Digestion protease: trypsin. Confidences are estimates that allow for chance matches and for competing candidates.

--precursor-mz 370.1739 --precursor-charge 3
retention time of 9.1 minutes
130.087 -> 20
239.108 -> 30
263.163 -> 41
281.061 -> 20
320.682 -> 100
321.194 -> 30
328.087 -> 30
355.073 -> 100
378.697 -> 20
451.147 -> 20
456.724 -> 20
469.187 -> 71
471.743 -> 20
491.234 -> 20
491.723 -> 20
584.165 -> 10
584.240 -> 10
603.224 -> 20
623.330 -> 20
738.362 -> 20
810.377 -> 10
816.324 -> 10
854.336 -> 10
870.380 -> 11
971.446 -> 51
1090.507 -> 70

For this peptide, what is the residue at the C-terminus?
R (arginine).

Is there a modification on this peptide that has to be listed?
No, none.

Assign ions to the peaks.
* 263.163 = y4²⁺
* 320.682 = y5²⁺ +D
* 870.380 = y7 +DD
* 971.446 = y8 +T
* 239.108 = b2 +HT
* 584.165 = b5 +DDD
* 623.330 = y5-NH3
* 738.362 = y6-NH3
* 451.147 = b4-H2O

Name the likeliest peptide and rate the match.
HTDDDRPPR
Estimated probability: 99%